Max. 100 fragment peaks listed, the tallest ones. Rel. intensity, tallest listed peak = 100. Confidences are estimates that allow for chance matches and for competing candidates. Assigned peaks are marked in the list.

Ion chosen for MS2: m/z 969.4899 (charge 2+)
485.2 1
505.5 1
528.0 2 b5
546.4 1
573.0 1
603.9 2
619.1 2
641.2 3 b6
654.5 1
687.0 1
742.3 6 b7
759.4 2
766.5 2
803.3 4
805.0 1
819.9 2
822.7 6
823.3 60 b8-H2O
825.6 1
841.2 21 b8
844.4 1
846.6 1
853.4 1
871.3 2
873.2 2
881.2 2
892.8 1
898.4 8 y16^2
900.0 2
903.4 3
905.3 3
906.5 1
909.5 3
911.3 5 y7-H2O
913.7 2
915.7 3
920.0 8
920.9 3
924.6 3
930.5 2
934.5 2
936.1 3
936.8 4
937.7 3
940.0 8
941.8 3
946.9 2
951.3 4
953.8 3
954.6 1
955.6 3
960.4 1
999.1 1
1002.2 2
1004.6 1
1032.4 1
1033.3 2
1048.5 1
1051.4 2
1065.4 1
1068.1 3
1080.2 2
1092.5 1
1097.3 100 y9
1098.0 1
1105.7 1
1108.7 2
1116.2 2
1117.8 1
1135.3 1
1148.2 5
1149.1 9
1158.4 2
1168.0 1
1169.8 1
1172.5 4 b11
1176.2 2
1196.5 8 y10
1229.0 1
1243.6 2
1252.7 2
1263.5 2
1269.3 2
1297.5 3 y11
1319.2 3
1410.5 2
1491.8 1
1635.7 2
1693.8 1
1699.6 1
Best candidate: [Carbamyl]-VQSAVITVPAYFNDSQR - 85%; something else - 15%
Theoretical neutral mass: 1936.9643 Da | Intensity explained: 56% | Backbone bonds with an ion: 6 of 16 | Precursor neutral mass: 1936.965 Da | Stretches of unproven order: Q2-V5, P9-Y11, F12-R17

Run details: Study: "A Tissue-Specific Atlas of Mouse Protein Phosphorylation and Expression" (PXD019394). In terms of species, the sample is from Mus musculus. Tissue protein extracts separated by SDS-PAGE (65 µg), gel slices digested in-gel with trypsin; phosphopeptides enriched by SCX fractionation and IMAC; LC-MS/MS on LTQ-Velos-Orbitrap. The sample: run type: fraction series; material: testis; extract: phosphopeptides, SCX-IMAC enrichment; fraction: 3. Peptides were produced with trypsin as the protease. Method used for fragmentation: CID. Fragment m/z values are accurate only to about 0.5.